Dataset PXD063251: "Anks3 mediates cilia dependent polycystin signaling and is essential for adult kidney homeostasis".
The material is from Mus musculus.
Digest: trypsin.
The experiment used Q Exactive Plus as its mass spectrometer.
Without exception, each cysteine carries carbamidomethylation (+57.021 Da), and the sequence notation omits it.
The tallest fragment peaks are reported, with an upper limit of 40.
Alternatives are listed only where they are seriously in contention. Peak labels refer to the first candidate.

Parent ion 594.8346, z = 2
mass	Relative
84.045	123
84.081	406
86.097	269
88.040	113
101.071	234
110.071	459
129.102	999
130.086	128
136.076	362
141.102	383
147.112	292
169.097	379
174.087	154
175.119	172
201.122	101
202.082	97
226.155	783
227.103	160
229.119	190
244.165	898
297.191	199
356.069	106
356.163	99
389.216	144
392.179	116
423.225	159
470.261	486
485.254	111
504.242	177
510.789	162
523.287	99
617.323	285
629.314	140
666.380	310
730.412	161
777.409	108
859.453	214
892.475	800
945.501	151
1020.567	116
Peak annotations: y1 +K = 147.112 | y2 +P = 244.165 | y4 +PE = 470.261 | y6 +PV = 666.380 | y8 +PE = 892.475 | y9 +K = 1020.567 | y9²⁺ = 510.789 | b2 +AP = 169.097 | b3 +K = 297.191 | b5 +PE = 523.287 | b9 = 945.501 | y1-H2O = 129.102 | y1-NH3 = 130.086 | y2-H2O = 226.155 | y7-H2O = 777.409 | a2 = 141.102 | int. PE = 227.103 | int. PEPV = 423.225 | imm. E-H2O = 84.045 | imm. K-NH3 = 84.081
Candidate: APKPEPVPEPK, 99%
Modified residues: none | Error: -0.3 ppm | Intensity explained: 66% | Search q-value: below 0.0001 | Source protein: Serine/arginine repetitive matrix protein 1 (Srrm1, Q52KI8)
Further peaks fit a co-eluting peptide: NSQEILDNQK [z=2] - b2 = 202.082 | y3 = 389.216 | y4 = 504.242 | y5 = 617.323 | y6 = 730.412 | y7 = 859.453